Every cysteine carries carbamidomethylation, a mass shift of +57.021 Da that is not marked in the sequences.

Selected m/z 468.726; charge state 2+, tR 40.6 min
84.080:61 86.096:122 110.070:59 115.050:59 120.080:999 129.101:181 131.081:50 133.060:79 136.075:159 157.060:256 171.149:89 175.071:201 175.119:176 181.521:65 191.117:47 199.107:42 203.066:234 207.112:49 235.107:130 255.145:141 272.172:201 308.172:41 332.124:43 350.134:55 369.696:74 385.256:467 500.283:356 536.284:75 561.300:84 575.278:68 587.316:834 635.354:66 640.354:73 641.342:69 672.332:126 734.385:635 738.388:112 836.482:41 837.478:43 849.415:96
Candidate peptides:
- SDFSDLPR, 99%
Modifications: none | Elemental formula: C40H61N11O15 | Calculated monoisotopic mass: 935.4349 Da | Share of listed intensity explained: 70% | Bond coverage: 7 of 7 | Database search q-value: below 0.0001 | Protein's organism: Toxoplasma gondii | Residues the ladder does not order: none
Peak labels:
86.096: Imm-L/I
120.080: Imm-F
175.071: a2
175.119: y1
203.066: b2
207.112: internal-FS-CO
235.107: internal-FS
255.145: y2-NH3
272.172: y2
332.124: b3-H2O
350.134: b3
385.256: y3
500.283: y4
587.316: y5
734.385: y6
849.415: y7

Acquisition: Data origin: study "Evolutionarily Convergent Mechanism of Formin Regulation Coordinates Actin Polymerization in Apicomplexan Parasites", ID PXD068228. The biological material was derived from Toxoplasma gondii ME49. Sample conditions: strain: ME49; extract: in-gel tryptic digest. Protease for the digest: trypsin. MS/MS acquired on Orbitrap Eclipse.